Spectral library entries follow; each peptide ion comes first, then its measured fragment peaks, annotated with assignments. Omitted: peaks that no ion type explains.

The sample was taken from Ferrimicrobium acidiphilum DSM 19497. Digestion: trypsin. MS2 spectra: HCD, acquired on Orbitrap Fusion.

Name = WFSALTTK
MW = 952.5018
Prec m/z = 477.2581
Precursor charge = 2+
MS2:
120.081 / 8 immonium F
129.103 / 4 y1-H2O
147.114 / 4 y1
159.092 / 45 immonium W
248.160 / 7 y2
306.161 / 34 a2
349.209 / 16 y3
468.746 / 47 p-NH3 2+
533.329 / 13 y5
620.364 / 100 y6
767.433 / 81 y7
Posterior probability: 0.99

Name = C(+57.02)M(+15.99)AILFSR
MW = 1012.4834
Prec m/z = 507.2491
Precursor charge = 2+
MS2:
133.042 / 11 a1
175.119 / 4 y1
244.075 / 14 b2-CH4SO
262.152 / 9 y2
308.073 / 23 b2
315.112 / 8 b3-CH4SO
379.111 / 19 b3
392.193 / 4 y3-NH3
409.219 / 15 y3
464.200 / 5 a4
475.249 / 5 p-CH4SO 2+
492.198 / 6 b4
498.243 / 11 p-H2O 2+
505.274 / 4 y4-NH3
522.304 / 51 y4
635.388 / 39 y5
688.411 / 5 y6-H2O
706.425 / 100 y6
789.464 / 9 y7-CH4SO
853.465 / 6 y7
Posterior probability: 0.99

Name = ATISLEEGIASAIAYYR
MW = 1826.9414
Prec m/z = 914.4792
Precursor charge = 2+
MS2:
173.093 / 9 b2
173.128 / 9 int(IS-CO)
175.119 / 11 y1
201.123 / 11 int(IS)
268.165 / 13 b3-H2O
355.198 / 32 b4-H2O
373.208 / 18 b4
468.278 / 11 b5-H2O
501.250 / 18 y3
572.286 / 33 y4
597.335 / 11 b6-H2O
685.370 / 19 y5
756.408 / 19 y6
783.395 / 14 b8-H2O
843.437 / 58 y7
897.454 / 16 y8-NH3
1027.559 / 27 y9
1084.583 / 100 y10
1213.627 / 86 y11
1342.672 / 75 y12
1343.671 / 84 y12 M+1
1455.741 / 21 y13
1542.769 / 33 y14
Posterior probability: 0.99